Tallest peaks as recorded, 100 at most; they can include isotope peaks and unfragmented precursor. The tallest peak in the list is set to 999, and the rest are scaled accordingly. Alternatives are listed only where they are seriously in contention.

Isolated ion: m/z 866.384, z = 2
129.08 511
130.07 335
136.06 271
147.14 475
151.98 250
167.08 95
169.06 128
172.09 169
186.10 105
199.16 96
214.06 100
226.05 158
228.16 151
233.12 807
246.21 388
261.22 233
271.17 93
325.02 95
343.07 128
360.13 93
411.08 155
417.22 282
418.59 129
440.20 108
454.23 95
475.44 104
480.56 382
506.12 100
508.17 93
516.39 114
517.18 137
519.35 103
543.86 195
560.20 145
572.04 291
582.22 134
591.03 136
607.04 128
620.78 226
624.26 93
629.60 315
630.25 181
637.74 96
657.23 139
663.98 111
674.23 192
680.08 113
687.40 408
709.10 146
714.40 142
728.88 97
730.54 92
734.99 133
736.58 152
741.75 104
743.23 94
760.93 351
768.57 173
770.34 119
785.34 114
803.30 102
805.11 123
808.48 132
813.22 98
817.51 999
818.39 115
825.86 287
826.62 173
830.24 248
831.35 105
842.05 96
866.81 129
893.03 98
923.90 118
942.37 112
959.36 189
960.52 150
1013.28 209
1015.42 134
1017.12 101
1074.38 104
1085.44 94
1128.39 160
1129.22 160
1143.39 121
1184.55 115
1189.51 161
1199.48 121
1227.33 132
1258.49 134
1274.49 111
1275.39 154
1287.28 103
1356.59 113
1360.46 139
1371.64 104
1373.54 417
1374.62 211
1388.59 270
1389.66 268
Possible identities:
#1 LFDDS[Phospho]DERGTVGNVK [99%]
Molecular formula: C69H111N20O30P
From protein: 17S U2 SnRNP complex component HTATSF1 (Htatsf1, Q8BGC0)
Organism: Mus musculus
Neutral mass: 1730.753 Da
Residues the ladder does not order: L1-F2, D4-R8, G9-T10
Labelled peaks: 817.51 [prec-H3PO4 2+] | 233.12 [a2] | 129.08 [y1-H2O] | 147.14 [y1] | 1373.54 [y13-H3PO4] | 687.40 [y13-H3PO4 2+] | 246.21 [y2] | 480.56 [y9 2+ or b8-H3PO4 2+] | 760.93 [y14-H3PO4 2+] | 417.22 [y4] | 1388.59 [b13-H3PO4] | 1389.66 [b13-H3PO4 M+1] | 261.22 [b2] | 1374.62 [y13-H3PO4 M+1] | 674.23 [y7] | 630.25 [a5] | 228.16 [y2-H2O] | 560.20 [b5-H3PO4] | 516.39 [y5] | 1356.59 [y12] | 1274.49 [b12-H3PO4] | 360.13 [y3]

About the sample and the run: Species sampled: Mus musculus. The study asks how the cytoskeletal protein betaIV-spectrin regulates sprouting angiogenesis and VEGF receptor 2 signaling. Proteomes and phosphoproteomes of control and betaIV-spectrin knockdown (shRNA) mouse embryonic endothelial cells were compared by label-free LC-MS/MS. The sample: material: endothelial cells; extract: phosphopeptide enrichment, TiO2. Mass spectrometer used: Orbitrap Fusion Lumos. Fragment m/z values are accurate only to about 0.5.